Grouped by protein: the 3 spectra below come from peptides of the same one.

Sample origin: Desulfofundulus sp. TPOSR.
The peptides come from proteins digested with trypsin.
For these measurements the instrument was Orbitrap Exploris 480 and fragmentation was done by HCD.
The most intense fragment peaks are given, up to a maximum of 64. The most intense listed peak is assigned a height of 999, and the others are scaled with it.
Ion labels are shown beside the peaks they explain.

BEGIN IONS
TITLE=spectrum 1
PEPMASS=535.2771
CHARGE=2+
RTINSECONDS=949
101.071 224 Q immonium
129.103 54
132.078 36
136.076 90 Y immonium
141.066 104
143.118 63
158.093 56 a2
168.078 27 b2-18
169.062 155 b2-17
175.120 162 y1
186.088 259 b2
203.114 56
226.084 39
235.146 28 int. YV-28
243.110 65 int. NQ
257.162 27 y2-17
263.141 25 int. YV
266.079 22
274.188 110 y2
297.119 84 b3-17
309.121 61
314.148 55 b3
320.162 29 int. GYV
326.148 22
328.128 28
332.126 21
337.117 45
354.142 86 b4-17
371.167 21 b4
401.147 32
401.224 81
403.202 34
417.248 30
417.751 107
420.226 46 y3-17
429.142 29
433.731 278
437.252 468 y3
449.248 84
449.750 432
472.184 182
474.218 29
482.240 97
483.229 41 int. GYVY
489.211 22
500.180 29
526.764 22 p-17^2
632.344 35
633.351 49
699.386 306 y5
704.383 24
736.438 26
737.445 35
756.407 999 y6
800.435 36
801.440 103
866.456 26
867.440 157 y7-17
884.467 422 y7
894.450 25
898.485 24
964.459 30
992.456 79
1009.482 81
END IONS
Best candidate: ANQGYVYVR (99%)

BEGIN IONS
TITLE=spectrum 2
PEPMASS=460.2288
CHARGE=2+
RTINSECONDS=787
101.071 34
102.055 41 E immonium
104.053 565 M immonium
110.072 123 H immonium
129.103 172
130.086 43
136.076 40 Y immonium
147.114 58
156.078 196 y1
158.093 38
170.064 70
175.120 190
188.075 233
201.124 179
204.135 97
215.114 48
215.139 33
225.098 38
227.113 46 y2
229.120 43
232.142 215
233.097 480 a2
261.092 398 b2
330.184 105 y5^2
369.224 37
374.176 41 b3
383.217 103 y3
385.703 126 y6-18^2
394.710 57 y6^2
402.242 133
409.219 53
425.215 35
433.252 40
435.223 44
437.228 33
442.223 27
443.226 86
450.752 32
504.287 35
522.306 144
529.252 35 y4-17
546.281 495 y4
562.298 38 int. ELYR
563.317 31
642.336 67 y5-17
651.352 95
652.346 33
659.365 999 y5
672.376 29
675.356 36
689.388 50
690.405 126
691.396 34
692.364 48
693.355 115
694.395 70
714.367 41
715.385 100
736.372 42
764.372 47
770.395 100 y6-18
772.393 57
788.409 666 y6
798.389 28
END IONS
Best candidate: MELYRAH (99%)

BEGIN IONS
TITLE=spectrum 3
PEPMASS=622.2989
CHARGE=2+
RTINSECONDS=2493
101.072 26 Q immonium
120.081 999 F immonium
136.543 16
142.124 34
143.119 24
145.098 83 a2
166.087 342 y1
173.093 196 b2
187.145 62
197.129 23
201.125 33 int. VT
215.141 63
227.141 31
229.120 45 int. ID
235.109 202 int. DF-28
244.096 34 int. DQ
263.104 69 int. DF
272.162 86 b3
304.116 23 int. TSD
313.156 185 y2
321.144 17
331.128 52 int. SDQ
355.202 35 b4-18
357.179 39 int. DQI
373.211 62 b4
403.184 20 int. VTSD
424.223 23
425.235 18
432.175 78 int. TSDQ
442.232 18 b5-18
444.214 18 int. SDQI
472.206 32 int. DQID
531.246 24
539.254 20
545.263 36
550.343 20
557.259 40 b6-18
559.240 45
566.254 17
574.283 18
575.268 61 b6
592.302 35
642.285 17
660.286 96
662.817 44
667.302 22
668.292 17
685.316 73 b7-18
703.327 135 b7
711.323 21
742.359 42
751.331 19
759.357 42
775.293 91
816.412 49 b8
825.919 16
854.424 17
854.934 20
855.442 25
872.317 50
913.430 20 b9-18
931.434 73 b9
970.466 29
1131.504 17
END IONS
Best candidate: TAVTSDQIDFF (99%)

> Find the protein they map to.
NAD(P)-dependent iron-only hydrogenase diaphorase component flavoprotein (SAMN02745219_01251, A0A1M6EML6, Desulfofundulus thermosubterraneus).

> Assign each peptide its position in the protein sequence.
MELYRAH (1-7), TAVTSDQIDFF (102-112), ANQGYVYVR (229-237).

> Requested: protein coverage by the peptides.
5% coverage, from 27 of 597 residues.